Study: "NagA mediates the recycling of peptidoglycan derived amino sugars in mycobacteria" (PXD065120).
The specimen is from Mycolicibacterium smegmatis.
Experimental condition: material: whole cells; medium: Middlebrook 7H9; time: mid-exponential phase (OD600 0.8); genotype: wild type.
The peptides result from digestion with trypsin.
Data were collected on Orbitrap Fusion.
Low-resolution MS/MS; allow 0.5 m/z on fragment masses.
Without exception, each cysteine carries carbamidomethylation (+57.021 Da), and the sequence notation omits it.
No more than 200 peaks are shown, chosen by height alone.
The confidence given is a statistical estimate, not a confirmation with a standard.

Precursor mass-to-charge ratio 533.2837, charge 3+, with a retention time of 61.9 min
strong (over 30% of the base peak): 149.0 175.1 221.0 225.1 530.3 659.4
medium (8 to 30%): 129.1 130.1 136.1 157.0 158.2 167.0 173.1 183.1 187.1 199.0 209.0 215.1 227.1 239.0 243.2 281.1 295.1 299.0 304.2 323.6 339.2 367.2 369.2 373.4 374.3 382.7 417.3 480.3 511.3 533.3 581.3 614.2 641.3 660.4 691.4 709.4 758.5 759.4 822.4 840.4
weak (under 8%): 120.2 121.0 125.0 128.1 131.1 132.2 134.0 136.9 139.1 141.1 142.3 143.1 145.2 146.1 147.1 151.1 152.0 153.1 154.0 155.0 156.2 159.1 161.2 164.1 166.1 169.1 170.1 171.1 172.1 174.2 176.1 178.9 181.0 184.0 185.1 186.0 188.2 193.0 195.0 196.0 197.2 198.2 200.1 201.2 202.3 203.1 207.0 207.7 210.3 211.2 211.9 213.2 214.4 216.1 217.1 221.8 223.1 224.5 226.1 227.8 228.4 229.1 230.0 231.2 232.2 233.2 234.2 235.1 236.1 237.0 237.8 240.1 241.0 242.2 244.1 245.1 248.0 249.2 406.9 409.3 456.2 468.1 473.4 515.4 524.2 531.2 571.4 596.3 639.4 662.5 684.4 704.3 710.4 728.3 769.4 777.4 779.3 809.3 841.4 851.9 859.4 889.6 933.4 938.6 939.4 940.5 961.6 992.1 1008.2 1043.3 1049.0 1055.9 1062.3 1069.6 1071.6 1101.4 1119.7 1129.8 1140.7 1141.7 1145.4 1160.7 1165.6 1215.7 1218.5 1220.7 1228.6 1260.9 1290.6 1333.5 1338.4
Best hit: ATGHITQMVELIER, 99%
PTMs: none; Theoretical neutral mass: 1596.8294 Da; Bonds covered: 11 of 13; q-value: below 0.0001; Source protein: Cysteine--tRNA ligase (cysS, A0R558); Species: Mycolicibacterium smegmatis; Residues whose order the peaks leave open: A1-T2, G3-H4
Ion assignments: 175.1 is y1 +R; 304.2 is y2 +E; 417.3 is y3 +I; 530.3 is y4 +L; 659.4 is y5 +E; 758.5 is y6 +V; 889.6 is y7 +M; 173.1 is b2 +AT; 367.2 is b4 +GH; 480.3 is b5 +I; 581.3 is b6 +T; 709.4 is b7 +Q; 840.4 is b8 +M; 939.4 is b9 +V; 157.0 is y1-18; 158.2 is y1-17; 641.3 is y5-18; 691.4 is b7-18; 822.4 is b8-18; 145.2 is a2; 339.2 is a4; 531.2 is y4+i; 660.4 is y5+i; 710.4 is b7+i; 841.4 is b8+i